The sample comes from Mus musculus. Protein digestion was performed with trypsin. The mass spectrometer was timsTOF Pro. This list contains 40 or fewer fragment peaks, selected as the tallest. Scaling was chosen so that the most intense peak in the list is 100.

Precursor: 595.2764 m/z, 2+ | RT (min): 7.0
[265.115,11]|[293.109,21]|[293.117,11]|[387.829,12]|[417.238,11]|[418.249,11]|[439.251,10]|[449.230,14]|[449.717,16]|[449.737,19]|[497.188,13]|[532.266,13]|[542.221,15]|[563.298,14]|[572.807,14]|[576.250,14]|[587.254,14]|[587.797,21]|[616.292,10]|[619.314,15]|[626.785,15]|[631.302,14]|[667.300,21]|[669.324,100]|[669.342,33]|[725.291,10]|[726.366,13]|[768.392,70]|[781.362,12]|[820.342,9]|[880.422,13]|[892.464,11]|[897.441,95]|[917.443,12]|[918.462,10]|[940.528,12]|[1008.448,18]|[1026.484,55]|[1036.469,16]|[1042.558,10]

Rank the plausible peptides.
{"YEEVHDLER": 0.99}

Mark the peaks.
417.238 y3, 532.266 y4, 669.324 y5, 768.392 y6, 897.441 y7, 449.230 y7++, 1026.484 y8, 293.117 b2, 880.422 y7-NH3, 265.115 a2

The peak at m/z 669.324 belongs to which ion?
Assignment for m/z 669.324: y5, i.e. the last 5 residues (HDLER), charge 1+.

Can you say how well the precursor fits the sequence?
The theoretical m/z is 595.2778, which gives an error of -2.4 ppm.

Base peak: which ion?
Identity of m/z 669.324: y5 - the last 5 residues (HDLER), charge 1+.